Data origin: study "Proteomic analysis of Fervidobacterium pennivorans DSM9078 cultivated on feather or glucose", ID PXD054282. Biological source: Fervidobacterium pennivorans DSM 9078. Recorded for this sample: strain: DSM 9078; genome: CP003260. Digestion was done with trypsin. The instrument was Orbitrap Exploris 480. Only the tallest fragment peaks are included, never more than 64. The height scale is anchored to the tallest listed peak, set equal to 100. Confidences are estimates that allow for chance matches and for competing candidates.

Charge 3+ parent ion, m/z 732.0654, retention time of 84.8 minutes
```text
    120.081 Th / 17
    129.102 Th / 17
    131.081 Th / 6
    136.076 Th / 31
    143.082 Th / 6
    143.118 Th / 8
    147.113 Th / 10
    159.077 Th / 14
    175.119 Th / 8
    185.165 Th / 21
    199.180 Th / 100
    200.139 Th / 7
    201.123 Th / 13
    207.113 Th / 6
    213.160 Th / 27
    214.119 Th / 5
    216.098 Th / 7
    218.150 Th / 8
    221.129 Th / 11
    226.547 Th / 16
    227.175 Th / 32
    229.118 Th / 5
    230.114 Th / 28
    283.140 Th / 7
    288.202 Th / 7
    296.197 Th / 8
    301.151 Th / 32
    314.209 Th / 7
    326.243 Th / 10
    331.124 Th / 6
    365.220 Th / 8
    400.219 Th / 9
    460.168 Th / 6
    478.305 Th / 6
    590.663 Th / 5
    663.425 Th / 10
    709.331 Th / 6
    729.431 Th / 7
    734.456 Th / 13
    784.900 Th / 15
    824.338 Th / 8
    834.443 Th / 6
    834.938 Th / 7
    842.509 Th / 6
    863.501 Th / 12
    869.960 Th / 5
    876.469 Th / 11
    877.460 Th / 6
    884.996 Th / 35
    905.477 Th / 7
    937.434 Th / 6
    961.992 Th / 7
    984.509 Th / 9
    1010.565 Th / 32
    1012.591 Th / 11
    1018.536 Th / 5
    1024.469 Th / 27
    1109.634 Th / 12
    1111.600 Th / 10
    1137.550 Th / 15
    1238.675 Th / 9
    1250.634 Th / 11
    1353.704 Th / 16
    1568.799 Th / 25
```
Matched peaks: y1 (147.113); y2 (218.150); y3 (365.220); y4 (478.305); y6 (663.425); y7 (734.456); y8 (863.501); y9 (1010.565); y10 (1109.634); y11 (1238.675); y12 (1353.704); y14 (1568.799); y14^2+ (784.900); y15^2+ (834.443); y16^2+ (869.960); y17^2+ (905.477); y19^2+ (984.509); b2 (227.175); b3 (314.209); y1-H2O (129.102); y2-H2O (200.139); y2-NH3 (201.123); b3-H2O (296.197); a2 (199.180); int(SA-CO) (131.081); int(AA) (143.082); int(SA) (159.077); int(AAA) (214.119); int(SQ) (216.098); int(EV) (229.118); int(SAA) (230.114); int(SAAA) (301.151); int(SQD) (331.124); int(SQDE) (460.168); imm(F) (120.081); y15^2+ iso1 (834.938)
Candidates: {"LISAAAVSQDEVFEAGKLFAK": "99%"}
Mods: none
Theoretical neutral mass: 2193.1681 Da
Explained intensity: 61%
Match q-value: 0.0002
Protein: Tryptophan synthase beta chain (trpB, H9UCU6)
Location: 351-371
Order not fixed by the main ion series: S8-Q9, G16-K17
Likely also present: VIIISLDNFEGSR/2 at m/z 731.90, with y1 (175.119); b2 (213.160); b3 (326.243); y6 (709.331); y8 (937.434); y9 (1024.469); y10 (1137.550); y11 (1250.634)